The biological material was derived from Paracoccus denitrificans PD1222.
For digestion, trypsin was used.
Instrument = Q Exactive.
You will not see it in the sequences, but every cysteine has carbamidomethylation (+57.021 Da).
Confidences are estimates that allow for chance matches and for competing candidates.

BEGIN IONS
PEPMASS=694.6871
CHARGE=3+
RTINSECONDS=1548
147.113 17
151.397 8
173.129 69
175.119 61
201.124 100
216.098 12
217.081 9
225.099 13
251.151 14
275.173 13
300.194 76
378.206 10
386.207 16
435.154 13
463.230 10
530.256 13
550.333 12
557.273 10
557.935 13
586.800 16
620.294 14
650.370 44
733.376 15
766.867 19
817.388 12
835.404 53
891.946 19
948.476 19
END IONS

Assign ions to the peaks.
b2 (201.124), b3 (300.194), a2 (173.129), y15²⁺ (835.404), y8 (948.476), y14²⁺ (766.867), y16²⁺ (891.946), y1 (147.113), y3-H2O (386.207), y6 (733.376), y5 (620.294), internal IH (251.151), y2 (275.173), internal HS (225.099), b5 (550.333), internal SQ (216.098), internal TD (217.081)

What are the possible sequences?
- SLVIHSASTTHSQLTDEQK - 0.99

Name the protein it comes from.
O-acetylhomoserine sulfhydrolase (Pden_1933, A1B3D2), residues 375 to 393.

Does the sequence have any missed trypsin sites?
No site was missed.

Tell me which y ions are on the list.
y1, y2, y5, y6, y8, y14, y15 and y16.